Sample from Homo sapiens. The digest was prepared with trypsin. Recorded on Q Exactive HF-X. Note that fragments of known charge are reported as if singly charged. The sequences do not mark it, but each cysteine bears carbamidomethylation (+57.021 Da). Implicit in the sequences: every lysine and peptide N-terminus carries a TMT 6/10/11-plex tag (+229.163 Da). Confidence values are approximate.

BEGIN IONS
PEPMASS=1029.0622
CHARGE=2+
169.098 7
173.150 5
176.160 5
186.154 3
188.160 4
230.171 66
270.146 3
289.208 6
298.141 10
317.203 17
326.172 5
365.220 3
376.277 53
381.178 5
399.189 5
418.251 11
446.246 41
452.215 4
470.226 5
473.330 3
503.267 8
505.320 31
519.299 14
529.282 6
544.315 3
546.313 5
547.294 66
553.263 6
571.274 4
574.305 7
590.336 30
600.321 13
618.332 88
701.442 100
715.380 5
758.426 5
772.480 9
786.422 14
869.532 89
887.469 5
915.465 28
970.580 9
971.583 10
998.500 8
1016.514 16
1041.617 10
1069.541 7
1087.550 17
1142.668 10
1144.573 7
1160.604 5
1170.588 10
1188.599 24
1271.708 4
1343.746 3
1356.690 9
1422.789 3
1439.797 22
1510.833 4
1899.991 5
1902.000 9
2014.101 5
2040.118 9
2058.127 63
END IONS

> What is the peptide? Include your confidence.
1. SETAPAETATPAPVEK (prob. 0.99)

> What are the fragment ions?
- y1, 376.277
- y2, 505.320
- y4, 701.442
- y5, 772.480
- y6, 869.532
- y7, 970.580
- y8, 1041.617
- y9, 1142.668
- y10, 1271.708
- y12, 1439.797
- y13, 1510.833
- b1, 317.203
- b2, 446.246
- b3, 547.294
- b4, 618.332
- b5, 715.380
- b6, 786.422
- b7, 915.465
- b8, 1016.514
- b9, 1087.550
- b10, 1188.599
- b12, 1356.690
- b3-H2O, 529.282
- b4-H2O, 600.321
- b8-H2O, 998.500
- b9-H2O, 1069.541
- b10-H2O, 1170.588
- a1, 289.208
- a2, 418.251
- a3, 519.299
- a4, 590.336
- a6, 758.426
- a7, 887.469
- a10, 1160.604
- internal-AP, 169.098
- internal-TAP, 270.146
- internal-PAE, 298.141
- internal-PVE, 326.172
- internal-PAPV, 365.220
- internal-ETAP, 399.189
- internal-PAETA, 470.226
- internal-PAETAT, 571.274
- tag ion, 230.171
- y7 iso1, 971.583

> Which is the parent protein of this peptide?
Histone H1.5 (H1-5, P16401), residues 2 to 17.

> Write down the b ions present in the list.
b1, b2, b3, b4, b5, b6, b7, b8, b9, b10 and b12.

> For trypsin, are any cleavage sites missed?
No missed sites.

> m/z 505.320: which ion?
The ion y2 gives the peak at m/z 505.320; it corresponds to the last 2 residues (EK), charge 1+.